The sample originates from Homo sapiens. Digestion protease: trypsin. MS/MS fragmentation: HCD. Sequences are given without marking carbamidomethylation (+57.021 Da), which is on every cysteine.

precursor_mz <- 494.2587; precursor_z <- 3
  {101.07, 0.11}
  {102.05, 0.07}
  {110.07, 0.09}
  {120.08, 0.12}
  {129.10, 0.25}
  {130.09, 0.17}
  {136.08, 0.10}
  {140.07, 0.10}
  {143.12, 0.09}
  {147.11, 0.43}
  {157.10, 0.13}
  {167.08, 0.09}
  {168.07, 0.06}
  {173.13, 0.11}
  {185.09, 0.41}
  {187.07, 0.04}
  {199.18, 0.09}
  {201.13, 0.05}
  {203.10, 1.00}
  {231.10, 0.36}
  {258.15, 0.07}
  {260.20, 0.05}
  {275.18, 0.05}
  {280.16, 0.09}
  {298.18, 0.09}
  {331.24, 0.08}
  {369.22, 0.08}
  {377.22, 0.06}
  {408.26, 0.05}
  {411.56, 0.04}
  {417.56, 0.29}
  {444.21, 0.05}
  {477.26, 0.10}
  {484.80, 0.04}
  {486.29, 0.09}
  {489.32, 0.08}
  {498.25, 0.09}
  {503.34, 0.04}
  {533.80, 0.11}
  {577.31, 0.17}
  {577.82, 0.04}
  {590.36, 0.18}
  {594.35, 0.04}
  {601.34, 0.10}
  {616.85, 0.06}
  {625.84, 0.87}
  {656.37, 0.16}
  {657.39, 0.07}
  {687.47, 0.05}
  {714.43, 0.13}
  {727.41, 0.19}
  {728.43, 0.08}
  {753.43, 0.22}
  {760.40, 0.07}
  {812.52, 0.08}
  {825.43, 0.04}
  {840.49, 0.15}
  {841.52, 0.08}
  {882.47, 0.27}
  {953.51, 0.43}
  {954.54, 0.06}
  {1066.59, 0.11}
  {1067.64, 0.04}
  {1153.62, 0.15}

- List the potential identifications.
  1. TEPSIAEYTVRSK (0.99)

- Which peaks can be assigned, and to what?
  147.11 y1; 590.36 y5; 753.43 y6; 377.22 y6^2+; 882.47 y7; 953.51 y8; 477.26 y8^2+; 1066.59 y9; 533.80 y9^2+; 1153.62 y10; 577.31 y10^2+; 625.84 y11^2+; 417.56 y11^3+; 231.10 b2; 129.10 y1-18; 130.09 y1-17; 203.10 a2; 157.10 internal-PS-28; 167.08 internal-PS-18; 173.13 internal-SI-28; 185.09 internal-PS; 201.13 internal-SI; 280.16 internal-PSI-18; 298.18 internal-PSI; 102.05 immonium E; 136.08 immonium Y